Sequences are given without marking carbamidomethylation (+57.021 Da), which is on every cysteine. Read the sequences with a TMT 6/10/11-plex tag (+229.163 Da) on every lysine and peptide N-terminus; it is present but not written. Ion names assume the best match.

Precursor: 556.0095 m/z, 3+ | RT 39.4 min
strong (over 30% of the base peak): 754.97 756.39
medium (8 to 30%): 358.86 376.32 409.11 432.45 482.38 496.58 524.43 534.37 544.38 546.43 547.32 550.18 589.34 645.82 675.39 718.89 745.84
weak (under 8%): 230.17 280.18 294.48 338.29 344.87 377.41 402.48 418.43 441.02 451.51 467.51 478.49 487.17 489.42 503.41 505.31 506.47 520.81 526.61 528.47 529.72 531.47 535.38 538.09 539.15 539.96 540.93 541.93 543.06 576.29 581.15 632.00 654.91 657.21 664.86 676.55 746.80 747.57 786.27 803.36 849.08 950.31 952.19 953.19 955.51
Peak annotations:
- 376.32: y1
- 489.42: y2
- 546.43: y3
- 675.39: y4
- 338.29: y4++
- 402.48: y5++
- 358.86: b2++
- 432.45: b3++
- 496.58: b4++
- 589.34: b6++
- 645.82: b7++
- 528.47: y3-H2O
- 550.18: parent-H2O+++
- 377.41: y1 iso1
- 676.55: y4 iso1
Match: KEFQEGLK - 99%
Formula: C68[13C]12H131N14[15N]3O20
Share of listed intensity explained: 30%
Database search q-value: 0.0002
Observed mass: 1665.007 Da

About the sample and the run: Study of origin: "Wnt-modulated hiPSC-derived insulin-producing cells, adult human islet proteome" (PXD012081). The sample comes from Homo sapiens. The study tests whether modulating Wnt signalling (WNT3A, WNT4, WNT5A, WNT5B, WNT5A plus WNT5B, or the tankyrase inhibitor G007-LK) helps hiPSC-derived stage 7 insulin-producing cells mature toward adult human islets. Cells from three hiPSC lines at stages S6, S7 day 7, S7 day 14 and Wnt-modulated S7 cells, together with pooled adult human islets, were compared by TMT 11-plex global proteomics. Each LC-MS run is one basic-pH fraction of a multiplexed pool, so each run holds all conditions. Sample conditions: run type: fraction series; material: hiPSC-derived pancreatic endocrine cells and adult pancreatic islets (mixed in TMT pool); extract: basic pH reversed-phase peptide fraction. Peptides were generated by digestion with trypsin. Spectra were acquired by CID fragmentation; the instrument was Orbitrap Fusion. MS2 resolution: low (0.5 m/z tolerance).